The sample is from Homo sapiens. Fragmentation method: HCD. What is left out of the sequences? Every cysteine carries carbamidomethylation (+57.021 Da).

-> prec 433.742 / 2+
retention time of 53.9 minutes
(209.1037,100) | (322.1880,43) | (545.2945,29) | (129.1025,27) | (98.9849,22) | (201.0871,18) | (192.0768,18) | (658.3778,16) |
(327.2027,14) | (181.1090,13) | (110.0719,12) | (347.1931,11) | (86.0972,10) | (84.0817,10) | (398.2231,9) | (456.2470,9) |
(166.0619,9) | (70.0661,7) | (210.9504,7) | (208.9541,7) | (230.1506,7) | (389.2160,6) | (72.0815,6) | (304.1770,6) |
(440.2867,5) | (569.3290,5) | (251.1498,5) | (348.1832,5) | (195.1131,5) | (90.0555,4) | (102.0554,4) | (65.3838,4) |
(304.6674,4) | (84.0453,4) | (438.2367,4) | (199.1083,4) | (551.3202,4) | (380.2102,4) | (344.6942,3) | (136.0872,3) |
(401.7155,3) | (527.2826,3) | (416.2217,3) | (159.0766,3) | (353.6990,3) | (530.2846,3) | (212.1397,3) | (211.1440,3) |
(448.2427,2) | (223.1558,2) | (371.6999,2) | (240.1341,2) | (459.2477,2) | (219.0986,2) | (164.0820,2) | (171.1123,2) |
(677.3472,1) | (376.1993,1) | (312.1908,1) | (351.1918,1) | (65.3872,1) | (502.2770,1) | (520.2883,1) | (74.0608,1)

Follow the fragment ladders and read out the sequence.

The precursor m/z of 433.742 at charge 2+ translates to a neutral mass of 865.469 Da.

y ions, from the C-terminus, starting at water plus a proton (19.018):
y1 90.0555: +71.0377 = A
y2 219.0986: +129.0431 = E
y3 347.1931: +128.0945 = K
y4 448.2427: +101.0496 = T
y5 545.2945: +97.0518 = P
y6 658.3778: +113.0833 = L/I
Difference between MH+ and the last y ion: 208.10 = a gap that may be A + H (this step gives no order)

Reading the b ions from the N-terminus, with a proton (1.007) as the start:
b2 209.1037: +208.0964 = a gap that may be A + H (this step gives no order)
b3 322.1880: +113.0843 = L/I
b5 520.2883: +198.1003 = a gap that may be P + T (this step gives no order)
The last b ion falls 328.18 short of MH+ minus water, which corresponds to a gap that this step does not resolve

These steps get as far as <gap 208.0964>LPTKEA, leaving the gaps open. Read L as L or I.

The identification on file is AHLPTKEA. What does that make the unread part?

208.0964: AH, 208.096 by calculation
Total: 865.466 Da calculated, 865.469 Da from the precursor.

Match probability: 0.99
Peak assignments: 90.0555 is y1, 219.0986 is y2, 347.1931 is y3, 448.2427 is y4, 545.2945 is y5, 658.3778 is y6, 398.2231 is y7++, 209.1037 is b2, 322.1880 is b3, 520.2883 is b5, 389.2160 is b7++, 201.0871 is y2-H2O, 527.2826 is y5-H2O, 304.1770 is b3-H2O, 502.2770 is b5-H2O, 380.2102 is b7-H2O++, 181.1090 is a2, 171.1123 is internal PT-CO, 199.1083 is internal PT, 211.1440 is internal LP, 212.1397 is internal TK-H2O, 223.1558 is internal HL-CO, 230.1506 is internal TK, 251.1498 is internal HL, 312.1908 is internal LPT, 327.2027 is internal PTK, 440.2867 is internal LPTK, 456.2470 is internal PTKE, 70.0661 is imm. P, 74.0608 is imm. T, 84.0453 is imm. E-H2O, 84.0817 is imm. K-NH3, 86.0972 is imm. L/I, 102.0554 is imm. E, 110.0719 is imm. H